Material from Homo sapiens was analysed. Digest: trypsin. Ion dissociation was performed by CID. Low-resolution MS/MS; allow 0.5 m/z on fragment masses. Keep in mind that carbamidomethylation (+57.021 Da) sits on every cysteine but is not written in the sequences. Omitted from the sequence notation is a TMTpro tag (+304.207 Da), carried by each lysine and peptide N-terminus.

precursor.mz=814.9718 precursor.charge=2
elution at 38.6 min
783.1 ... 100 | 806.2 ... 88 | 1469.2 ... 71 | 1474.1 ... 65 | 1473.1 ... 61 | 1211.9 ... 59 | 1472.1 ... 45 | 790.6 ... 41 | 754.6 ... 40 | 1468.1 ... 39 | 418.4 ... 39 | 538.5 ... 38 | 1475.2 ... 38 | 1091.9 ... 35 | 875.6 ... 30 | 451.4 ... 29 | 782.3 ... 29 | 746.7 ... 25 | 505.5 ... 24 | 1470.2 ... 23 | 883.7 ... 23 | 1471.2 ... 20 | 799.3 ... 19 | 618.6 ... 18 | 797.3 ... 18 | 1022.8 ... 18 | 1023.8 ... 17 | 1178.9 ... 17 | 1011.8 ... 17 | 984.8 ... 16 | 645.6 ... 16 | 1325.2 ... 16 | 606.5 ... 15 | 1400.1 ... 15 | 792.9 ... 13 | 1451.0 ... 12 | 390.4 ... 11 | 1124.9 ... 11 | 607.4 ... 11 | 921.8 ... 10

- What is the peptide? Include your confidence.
  LSLQESESK
Confidence: almost certain
Competing matches: nothing close

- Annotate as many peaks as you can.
  y1 +K	451.4
y2 +S	538.5
y4 +SE	754.6
y5 +E	883.7
y6 +Q	1011.8
y7 +L	1124.9
y8 +S	1211.9
y8++	606.5
b1 +L	418.4
b2 +S	505.5
b3 +L	618.6
b4 +Q	746.7
b5 +E	875.6
b7 +SE	1091.9
b8 +S	1178.9
a1	390.4
parent-H2O++	806.2

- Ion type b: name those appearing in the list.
  b1, b2, b3, b4, b5, b7 and b8.

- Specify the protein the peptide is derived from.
  Bromodomain adjacent to zinc finger domain protein 1A (BAZ1A, Q9NRL2), residues 1397 to 1405.